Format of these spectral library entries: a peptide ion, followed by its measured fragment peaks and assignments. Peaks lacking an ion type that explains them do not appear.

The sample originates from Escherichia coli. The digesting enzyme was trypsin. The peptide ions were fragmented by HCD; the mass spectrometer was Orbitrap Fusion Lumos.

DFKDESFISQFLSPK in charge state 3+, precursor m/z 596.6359
mz=244.17 int=18 = y2
mz=331.20 int=50 = y3
mz=363.17 int=7 = internal SQF
mz=444.28 int=12 = y4
mz=460.27 int=10 = y8++
mz=491.73 int=9 = b8++
mz=535.25 int=8 = b9++
mz=590.27 int=9 = b10-H2O++
mz=591.35 int=33 = y5
mz=719.41 int=17 = y6
mz=722.30 int=16 = b6
mz=729.36 int=13 = b12++
mz=806.44 int=100 = y7
mz=869.37 int=76 = b7
mz=919.53 int=17 = y8
mz=982.45 int=18 = b8
mz=1197.54 int=8 = b10
Confidence: 0.99